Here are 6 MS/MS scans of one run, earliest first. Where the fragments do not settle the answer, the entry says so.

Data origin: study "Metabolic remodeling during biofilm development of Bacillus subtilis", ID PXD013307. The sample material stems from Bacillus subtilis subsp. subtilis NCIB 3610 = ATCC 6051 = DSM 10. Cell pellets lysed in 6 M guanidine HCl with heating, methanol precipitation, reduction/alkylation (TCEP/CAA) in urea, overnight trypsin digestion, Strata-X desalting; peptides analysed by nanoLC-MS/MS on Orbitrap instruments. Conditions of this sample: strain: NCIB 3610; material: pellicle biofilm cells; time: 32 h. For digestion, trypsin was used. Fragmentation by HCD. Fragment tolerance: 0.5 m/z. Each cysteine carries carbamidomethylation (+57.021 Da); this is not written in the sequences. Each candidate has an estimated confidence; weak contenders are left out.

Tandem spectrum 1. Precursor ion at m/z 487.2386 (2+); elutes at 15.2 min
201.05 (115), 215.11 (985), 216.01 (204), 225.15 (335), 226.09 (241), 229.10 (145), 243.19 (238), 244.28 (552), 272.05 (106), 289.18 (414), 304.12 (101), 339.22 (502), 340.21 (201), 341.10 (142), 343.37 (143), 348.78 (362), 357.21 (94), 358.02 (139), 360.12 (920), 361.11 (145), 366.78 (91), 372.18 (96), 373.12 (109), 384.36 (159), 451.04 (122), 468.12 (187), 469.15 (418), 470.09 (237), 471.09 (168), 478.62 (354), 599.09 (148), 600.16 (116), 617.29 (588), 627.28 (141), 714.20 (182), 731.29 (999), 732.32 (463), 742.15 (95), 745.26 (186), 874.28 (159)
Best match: ELNEQANR (confidence 90%)
Modified residues: none | Bonds covered: 4 of 7 | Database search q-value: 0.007
Peak identities: a2 215.11; b2-H2O 225.15; b2 243.19; y2-NH3 272.05; y2 289.18; b3-H2O 339.22; b3 357.21; y3 360.12; y3 isotope 361.11; b4-H2O 468.12; p-H2O++ 478.62; y5 617.29; y6 731.29; y6 isotope 732.32

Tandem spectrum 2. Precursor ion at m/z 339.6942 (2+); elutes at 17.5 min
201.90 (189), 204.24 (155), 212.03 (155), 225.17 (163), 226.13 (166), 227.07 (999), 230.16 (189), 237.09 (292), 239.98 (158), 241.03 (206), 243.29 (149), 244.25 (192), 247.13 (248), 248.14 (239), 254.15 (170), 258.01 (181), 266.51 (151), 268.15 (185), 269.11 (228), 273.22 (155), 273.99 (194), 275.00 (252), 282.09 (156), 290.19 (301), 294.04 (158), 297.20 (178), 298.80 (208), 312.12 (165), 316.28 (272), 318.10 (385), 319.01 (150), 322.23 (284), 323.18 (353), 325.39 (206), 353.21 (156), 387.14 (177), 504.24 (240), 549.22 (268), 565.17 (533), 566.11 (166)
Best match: no confident match

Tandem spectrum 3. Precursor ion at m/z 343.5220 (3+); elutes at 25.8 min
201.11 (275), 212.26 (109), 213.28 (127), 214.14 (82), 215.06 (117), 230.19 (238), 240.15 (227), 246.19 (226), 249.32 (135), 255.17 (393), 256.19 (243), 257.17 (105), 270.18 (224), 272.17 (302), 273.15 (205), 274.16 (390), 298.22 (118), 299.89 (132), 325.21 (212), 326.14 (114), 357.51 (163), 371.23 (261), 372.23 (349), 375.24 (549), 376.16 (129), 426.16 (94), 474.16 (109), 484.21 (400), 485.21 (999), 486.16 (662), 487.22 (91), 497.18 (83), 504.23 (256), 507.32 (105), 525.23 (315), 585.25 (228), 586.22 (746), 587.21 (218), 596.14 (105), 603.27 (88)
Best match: unassigned

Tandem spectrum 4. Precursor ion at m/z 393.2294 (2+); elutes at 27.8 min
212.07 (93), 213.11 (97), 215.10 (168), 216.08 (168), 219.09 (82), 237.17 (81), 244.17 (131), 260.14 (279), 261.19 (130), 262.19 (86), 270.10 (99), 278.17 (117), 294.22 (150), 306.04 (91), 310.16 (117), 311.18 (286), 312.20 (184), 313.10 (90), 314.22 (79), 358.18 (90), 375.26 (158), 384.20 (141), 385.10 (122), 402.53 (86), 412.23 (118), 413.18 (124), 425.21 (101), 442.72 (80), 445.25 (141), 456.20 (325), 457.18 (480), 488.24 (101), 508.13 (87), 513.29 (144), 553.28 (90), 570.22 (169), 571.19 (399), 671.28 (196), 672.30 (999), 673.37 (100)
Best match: no confident match

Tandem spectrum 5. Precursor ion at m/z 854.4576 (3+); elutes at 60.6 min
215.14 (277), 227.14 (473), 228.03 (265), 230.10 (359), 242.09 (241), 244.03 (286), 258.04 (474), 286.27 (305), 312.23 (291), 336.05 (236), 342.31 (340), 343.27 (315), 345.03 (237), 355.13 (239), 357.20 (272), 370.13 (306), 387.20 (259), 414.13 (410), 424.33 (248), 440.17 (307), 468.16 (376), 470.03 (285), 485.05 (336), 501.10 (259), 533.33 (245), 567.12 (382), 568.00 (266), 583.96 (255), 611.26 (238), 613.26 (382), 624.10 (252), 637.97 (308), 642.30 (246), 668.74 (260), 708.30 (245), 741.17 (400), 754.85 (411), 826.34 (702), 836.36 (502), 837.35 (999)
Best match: not identified

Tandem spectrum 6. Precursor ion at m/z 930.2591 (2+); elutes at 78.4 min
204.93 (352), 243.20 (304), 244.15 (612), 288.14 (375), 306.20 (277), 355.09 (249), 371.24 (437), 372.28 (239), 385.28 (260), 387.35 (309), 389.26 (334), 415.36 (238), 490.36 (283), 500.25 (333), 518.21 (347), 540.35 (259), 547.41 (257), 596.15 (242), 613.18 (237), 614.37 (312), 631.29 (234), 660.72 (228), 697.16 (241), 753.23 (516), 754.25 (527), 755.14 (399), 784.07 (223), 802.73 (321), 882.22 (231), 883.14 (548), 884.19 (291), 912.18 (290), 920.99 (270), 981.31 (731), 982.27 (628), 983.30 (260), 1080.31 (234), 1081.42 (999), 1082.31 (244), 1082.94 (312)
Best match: unknown